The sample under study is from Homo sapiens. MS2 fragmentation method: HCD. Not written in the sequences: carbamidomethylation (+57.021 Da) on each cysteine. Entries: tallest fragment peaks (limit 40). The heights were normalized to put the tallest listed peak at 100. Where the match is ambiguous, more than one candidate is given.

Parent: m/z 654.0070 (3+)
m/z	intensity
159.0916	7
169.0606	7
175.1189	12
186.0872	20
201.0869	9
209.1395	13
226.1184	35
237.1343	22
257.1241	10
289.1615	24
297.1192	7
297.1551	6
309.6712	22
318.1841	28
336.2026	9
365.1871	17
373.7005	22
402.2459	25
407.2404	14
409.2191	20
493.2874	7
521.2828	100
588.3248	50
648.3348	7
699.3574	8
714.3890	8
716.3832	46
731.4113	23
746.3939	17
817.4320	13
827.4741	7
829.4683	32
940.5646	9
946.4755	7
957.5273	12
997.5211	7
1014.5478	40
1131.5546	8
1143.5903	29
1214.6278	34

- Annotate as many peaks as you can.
  521.2828 -> b5 | 588.3248 -> y4 | 716.3832 -> y5 | 1014.5478 -> y8 | 226.1184 -> int(PQ) | 1214.6278 -> y10 | 829.4683 -> y6 | 1143.5903 -> y9 | 402.2459 -> y3 | 289.1615 -> y2 | 309.6712 -> b6 2+ | 237.1343 -> b2 | 373.7005 -> b7 2+ | 409.2191 -> b8 2+ | 186.0872 -> int(AN) | 746.3939 -> b7 | 365.1871 -> b7-NH3 2+ | 407.2404 -> b4 | 209.1395 -> a2 | 817.4320 -> b8 | 175.1189 -> y1 | 957.5273 -> y7 | 201.0869 -> int(AE) | 336.2026 -> b3 | 699.3574 -> y5-NH3 | 1131.5546 -> b11 | 997.5211 -> y8-NH3 | 159.0916 -> immonium W | 648.3348 -> prec-NH3 3+ | 946.4755 -> b9 | 493.2874 -> a5 | 297.1551 -> int(PQA)

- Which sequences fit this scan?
  HVVANPQAEGQLQWLNR (99%)

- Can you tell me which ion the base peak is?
  That peak, m/z 521.2828, is b5: the first 5 residues (HVVAN), charge 1+.

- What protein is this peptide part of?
  Tumor necrosis factor (TNF, P01375), residues 91 to 107.

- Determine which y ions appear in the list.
  y1, y2, y3, y4, y5, y6, y7, y8, y9 and y10.

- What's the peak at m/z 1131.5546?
  m/z 1131.5546, ion b11, the first 11 residues (HVVANPQAEGQ), charge 1+.